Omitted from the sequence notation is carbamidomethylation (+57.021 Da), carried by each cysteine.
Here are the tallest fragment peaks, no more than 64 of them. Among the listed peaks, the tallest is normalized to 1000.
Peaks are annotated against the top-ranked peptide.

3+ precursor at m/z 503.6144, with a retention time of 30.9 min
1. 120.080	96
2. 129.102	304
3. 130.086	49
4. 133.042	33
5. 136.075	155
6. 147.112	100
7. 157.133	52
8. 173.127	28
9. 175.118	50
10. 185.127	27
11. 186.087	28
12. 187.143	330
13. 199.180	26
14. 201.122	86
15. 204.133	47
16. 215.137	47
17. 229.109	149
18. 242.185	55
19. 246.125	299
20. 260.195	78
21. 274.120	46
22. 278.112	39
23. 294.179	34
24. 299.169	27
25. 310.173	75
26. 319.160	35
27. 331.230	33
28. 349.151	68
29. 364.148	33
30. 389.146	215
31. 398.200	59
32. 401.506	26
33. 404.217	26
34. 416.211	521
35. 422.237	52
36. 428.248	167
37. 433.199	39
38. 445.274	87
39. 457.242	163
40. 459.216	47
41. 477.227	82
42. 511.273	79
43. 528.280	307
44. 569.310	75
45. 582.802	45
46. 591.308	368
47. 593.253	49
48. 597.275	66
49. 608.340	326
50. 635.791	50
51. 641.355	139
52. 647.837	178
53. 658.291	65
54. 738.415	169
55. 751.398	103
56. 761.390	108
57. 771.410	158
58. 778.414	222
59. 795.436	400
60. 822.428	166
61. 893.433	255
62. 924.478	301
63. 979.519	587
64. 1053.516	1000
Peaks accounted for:
y9 1053.516
y7 795.436
y10 2+ 591.308
a2 187.143
y4 528.280
y1-H2O 129.102
y8 924.478
y7-NH3 778.414
y6 738.415
y3 457.242
b7 771.410
imm(Y) 136.075
y5 641.355
y1 147.112
imm(F) 120.080
y2 310.173
LK internal 242.185
LA-CO internal 157.133
y1-NH3 130.086
b2 215.137
y10-NH3 2+ 582.802
LA internal 185.127
Peptide call: TILKEEGPLAFYK
Match confidence: firm
PTMs: none
Calculated monoisotopic mass: 1507.8286 Da
Precursor mass error: -4.8 ppm
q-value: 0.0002
From protein: Mitochondrial carrier protein (PPAR00522_LOCUS17416, A0A7S0YN92)
Protein positions: 180-192

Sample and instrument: The sample derives from Polytomella sp. SAG 198.80. Sample details: strain: SAG 198.80; material: cells; medium: HAP medium with acetate (1 gC/L); time: exponential growth phase. Proteolytic enzyme: trypsin. The mass spectrometer used for acquisition was Q Exactive HF.